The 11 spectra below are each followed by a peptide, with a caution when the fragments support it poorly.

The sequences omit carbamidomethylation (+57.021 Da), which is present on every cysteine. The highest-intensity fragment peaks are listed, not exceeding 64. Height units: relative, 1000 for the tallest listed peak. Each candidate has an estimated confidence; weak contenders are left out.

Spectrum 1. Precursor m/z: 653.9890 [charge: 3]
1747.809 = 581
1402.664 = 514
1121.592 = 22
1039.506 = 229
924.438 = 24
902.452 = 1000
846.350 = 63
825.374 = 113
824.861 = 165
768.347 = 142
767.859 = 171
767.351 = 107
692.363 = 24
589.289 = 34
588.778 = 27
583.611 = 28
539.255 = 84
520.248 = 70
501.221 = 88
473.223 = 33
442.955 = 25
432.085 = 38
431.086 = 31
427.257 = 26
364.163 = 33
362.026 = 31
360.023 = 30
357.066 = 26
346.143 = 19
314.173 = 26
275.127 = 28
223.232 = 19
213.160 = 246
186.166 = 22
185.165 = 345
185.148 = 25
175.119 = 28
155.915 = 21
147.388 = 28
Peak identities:
m/z 175.119: y1 +R
m/z 902.452: y9
m/z 1039.506: y10 +H
m/z 588.778: y11(2+) +H
m/z 1402.664: y13 +PE
m/z 767.351: y14(2+) +M
m/z 824.861: y15(2+) +D
m/z 1747.809: y16 +V
m/z 213.160: b2 +LV
m/z 427.257: b4 +VD
m/z 185.165: a2
m/z 275.127: int HH
m/z 314.173: int VVD
m/z 346.143: int VDM
m/z 364.163: int PEH
m/z 501.221: int PEHH
m/z 186.166: a2 iso1
m/z 767.859: y14(2+) iso1
Best candidate: LVVDMPEHHPGNLGGTMR (prob. 90%)
Modified residues: none | Molecular formula: C83H134N26O25S2 | Calculated monoisotopic mass: 1958.9455 Da | Intensity explained: 80% | Neutral mass: 1958.945 Da

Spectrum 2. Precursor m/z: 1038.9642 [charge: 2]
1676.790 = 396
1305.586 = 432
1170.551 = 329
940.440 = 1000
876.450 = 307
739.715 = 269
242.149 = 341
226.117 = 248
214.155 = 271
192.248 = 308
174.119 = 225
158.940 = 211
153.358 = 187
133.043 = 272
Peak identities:
m/z 940.440: y8
m/z 1305.586: y11 +AM[Oxidation]F
m/z 242.149: b2 +QI
m/z 214.155: a2
m/z 133.043: Imm-C(cam)
Best candidate: QICPTTAAM[Oxidation]FFSVDDETK (prob. 60%); else something else (prob. 40%)
Neutral mass: 2075.914 Da

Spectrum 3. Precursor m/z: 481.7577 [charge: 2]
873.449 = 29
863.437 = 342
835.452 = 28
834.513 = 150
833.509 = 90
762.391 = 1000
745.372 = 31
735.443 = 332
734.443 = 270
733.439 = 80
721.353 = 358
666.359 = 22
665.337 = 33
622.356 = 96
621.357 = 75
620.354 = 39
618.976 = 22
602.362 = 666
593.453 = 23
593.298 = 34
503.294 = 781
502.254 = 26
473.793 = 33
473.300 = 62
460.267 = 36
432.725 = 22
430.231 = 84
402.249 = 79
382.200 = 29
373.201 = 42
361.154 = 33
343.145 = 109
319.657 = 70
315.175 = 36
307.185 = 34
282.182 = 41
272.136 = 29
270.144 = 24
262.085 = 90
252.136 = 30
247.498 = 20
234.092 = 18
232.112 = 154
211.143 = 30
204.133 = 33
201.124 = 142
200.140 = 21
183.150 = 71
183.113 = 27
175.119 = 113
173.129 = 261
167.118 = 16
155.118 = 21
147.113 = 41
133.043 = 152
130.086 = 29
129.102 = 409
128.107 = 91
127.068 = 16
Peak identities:
m/z 175.119: y1 +R
m/z 402.249: y3 +LN
m/z 503.294: y4 +T
m/z 602.362: y5 +V
m/z 762.391: y6 +C
m/z 863.437: y7 +T
m/z 201.124: b2 +VT
m/z 361.154: b3 +C
m/z 272.136: y2-17
m/z 745.372: y6-17
m/z 183.113: b2-18
m/z 343.145: b3-18
m/z 173.129: a2
m/z 234.092: int TC-28
m/z 262.085: int TC
m/z 133.043: Imm-C(cam)
Best candidate: VTCVTLNR (prob. 95%)
Modified residues: only the fixed ones | Molecular formula: C39H71N13O13S | Calculated monoisotopic mass: 961.5015 Da | Intensity explained: 55% | Neutral mass: 961.501 Da

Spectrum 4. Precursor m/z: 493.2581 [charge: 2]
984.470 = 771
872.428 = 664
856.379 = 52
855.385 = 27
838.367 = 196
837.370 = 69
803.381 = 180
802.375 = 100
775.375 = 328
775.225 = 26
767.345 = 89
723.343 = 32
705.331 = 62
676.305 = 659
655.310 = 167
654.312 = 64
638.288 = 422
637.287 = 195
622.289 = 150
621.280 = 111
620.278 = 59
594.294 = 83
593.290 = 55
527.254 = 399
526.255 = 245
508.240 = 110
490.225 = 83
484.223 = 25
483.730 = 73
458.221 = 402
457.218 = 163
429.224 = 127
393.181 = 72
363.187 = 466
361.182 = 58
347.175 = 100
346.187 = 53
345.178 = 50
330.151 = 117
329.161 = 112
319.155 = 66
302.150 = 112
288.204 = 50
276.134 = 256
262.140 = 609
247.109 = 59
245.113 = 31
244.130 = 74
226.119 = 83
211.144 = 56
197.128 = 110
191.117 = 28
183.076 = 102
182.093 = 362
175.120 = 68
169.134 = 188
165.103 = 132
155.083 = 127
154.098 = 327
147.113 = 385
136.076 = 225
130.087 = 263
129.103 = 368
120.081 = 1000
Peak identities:
m/z 175.120: y1 +R
m/z 361.182: y3 +AD
m/z 490.225: y4 +E
m/z 676.305: y5 +W
m/z 775.375: y6 +V
m/z 872.428: y7 +P
m/z 211.144: b2 +IP
Best candidate: IPVWEADR (prob. 90%)
Modified residues: none | Molecular formula: C45H68N12O13 | Calculated monoisotopic mass: 984.5029 Da | Intensity explained: 16% | Neutral mass: 984.502 Da

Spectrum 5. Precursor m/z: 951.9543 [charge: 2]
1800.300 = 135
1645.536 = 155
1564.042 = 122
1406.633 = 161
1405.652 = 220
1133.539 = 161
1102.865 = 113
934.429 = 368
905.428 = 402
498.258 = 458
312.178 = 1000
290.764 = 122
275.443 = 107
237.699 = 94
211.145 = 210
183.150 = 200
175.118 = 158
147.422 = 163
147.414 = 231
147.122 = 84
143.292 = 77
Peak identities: no assignments
Best candidate: not identified
Neutral mass: 1901.894 Da

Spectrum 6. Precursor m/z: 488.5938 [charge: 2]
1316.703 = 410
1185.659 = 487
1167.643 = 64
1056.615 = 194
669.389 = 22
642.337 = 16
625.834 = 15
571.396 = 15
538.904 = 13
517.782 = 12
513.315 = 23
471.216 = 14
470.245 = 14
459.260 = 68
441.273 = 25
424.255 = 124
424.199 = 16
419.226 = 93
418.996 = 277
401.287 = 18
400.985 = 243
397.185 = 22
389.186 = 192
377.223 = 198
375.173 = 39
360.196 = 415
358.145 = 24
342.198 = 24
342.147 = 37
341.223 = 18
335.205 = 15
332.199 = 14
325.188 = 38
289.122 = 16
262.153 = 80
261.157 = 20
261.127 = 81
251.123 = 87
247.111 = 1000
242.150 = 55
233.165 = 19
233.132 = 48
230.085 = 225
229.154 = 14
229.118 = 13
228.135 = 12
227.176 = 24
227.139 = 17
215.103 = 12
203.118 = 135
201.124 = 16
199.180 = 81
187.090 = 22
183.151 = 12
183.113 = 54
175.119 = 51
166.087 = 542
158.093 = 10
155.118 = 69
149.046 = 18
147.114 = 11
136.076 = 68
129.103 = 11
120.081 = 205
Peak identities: no assignments
Best candidate: unknown
Neutral mass: 975.173 Da

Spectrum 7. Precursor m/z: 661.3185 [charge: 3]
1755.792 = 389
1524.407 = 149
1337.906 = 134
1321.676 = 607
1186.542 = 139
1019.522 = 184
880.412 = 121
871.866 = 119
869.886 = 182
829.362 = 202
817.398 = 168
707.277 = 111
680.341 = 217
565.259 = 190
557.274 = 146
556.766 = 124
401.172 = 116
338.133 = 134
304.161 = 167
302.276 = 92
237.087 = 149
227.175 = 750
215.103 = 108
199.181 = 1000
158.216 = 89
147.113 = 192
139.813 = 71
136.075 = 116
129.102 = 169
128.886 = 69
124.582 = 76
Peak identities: no assignments
Best candidate: unknown
Neutral mass: 1980.934 Da

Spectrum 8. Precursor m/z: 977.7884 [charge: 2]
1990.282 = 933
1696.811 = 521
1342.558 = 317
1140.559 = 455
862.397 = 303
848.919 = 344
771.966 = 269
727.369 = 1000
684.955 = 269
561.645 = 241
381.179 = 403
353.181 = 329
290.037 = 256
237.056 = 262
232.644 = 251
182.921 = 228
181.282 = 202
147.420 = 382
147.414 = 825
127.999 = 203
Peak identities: no assignments
Best candidate: none found
Neutral mass: 1953.562 Da

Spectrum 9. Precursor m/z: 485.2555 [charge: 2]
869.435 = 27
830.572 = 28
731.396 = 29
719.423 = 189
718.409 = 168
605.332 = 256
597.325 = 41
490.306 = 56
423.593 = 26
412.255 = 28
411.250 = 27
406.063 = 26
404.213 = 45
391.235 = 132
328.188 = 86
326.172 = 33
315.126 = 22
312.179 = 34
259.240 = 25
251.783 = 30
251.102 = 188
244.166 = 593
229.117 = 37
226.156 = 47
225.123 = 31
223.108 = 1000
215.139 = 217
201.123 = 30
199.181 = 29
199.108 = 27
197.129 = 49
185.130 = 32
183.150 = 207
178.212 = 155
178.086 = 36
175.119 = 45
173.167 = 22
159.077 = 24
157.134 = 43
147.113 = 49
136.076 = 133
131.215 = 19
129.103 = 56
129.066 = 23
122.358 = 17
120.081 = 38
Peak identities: no assignments
Best candidate: no confident match
Neutral mass: 968.496 Da

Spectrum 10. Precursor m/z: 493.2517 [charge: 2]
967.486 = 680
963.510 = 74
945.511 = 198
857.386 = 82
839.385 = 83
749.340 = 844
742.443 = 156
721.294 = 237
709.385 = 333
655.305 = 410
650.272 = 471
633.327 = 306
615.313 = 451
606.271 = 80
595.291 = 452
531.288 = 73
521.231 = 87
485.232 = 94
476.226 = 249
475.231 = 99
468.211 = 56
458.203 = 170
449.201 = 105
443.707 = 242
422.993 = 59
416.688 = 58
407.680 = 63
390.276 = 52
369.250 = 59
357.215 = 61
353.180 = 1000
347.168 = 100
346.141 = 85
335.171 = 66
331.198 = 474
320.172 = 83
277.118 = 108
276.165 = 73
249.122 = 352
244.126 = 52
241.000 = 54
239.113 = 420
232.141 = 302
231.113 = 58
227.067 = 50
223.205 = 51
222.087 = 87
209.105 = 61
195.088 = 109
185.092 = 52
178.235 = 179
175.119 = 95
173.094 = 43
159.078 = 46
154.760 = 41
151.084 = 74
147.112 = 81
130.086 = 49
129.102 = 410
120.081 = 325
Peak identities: no assignments
Best candidate: no confident match
Neutral mass: 984.489 Da

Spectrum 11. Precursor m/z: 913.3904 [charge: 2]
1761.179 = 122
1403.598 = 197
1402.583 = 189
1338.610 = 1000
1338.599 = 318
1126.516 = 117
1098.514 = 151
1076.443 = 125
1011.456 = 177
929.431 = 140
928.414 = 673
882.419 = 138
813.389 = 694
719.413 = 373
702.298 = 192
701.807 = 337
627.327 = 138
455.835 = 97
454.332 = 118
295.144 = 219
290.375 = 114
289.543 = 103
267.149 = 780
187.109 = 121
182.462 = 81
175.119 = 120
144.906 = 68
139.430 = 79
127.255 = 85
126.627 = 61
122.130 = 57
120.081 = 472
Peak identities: no assignments
Best candidate: no reliable match
Neutral mass: 1824.766 Da

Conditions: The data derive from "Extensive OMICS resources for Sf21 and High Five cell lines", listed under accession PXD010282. The study covers Spodoptera frugiperda and Trichoplusia ni. The proteins underwent trypsin digestion. The software merged each recognised isotope cluster into one peak at charge 1.